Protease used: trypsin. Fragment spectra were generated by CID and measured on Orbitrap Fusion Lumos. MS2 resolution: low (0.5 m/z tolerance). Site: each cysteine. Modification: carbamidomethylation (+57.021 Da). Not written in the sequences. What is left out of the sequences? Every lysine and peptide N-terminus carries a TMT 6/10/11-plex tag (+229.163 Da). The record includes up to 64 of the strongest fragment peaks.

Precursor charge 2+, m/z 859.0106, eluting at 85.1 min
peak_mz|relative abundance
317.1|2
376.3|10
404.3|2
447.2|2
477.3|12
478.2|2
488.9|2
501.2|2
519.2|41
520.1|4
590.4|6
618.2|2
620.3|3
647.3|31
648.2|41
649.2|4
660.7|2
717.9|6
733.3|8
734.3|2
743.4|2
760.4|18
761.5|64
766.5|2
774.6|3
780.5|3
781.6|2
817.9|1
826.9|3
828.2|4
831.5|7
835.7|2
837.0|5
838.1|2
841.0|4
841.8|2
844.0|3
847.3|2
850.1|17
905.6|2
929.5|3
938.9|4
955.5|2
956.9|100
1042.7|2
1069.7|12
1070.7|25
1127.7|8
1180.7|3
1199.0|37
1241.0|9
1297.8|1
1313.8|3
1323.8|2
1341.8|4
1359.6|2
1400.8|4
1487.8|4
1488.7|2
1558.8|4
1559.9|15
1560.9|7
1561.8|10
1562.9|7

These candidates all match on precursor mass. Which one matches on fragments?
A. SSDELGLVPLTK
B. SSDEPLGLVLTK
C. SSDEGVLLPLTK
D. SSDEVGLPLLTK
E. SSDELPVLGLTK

SSDELPVLGLTK (E).

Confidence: 99%
Labelled peaks:
956.9	y7
761.5	b5
519.2	b3
648.2	b4
1199.0	y9
647.3	y4
1070.7	b8
760.4	y5
850.1	prec-H2O^2
1069.7	y8
477.3	y2
376.3	y1 or a2
1241.0	b10
733.3	a5
1127.7	b9
590.4	y3
520.1	b3 13C
1341.8	b11
1400.8	y11
649.2	b4 13C
620.3	a4
929.5	a7
1180.7	y9-H2O
317.1	b1
743.4	b5-H2O
404.3	b2
501.2	b3-H2O
478.2	y2 13C
1323.8	b11-H2O